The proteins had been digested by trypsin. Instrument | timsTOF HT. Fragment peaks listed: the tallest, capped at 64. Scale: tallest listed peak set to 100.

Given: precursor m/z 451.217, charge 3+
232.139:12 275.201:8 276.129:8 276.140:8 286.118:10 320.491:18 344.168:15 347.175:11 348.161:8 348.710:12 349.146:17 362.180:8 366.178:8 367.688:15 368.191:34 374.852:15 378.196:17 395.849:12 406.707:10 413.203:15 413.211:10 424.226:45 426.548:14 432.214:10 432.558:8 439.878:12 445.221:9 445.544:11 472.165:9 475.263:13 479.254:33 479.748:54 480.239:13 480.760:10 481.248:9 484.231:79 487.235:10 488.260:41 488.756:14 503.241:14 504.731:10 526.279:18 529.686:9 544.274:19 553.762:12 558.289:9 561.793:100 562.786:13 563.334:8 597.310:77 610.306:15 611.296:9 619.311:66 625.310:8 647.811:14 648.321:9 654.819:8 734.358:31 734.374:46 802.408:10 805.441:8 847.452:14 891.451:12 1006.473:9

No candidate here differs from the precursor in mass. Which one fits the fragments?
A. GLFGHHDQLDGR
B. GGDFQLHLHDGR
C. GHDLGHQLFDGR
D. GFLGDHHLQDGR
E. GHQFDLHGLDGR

Candidate B: GGDFQLHLHDGR. For the b and y ions, the match counts are 3 for A, 12 for B, 4 for C, 3 for D and 3 for E.

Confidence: near certain
Peaks accounted for: 561.793 [y9++], 484.231 [y4], 597.310 [y5], 619.311 [y10++], 479.748 [y8-NH3++], 734.374 [y6], 424.226 [y7++], 488.260 [y8++], 479.254 [y8-H2O++], 526.279 [int(FQLH)], 610.306 [y10-H2O++], 367.688 [y6++], 503.241 [b9++], 647.811 [y11++], 847.452 [y7], 232.139 [y2], 445.544 [precursor-NH3+++], 432.214 [y11+++], 445.221 [precursor-H2O+++], 366.178 [int(LHD)]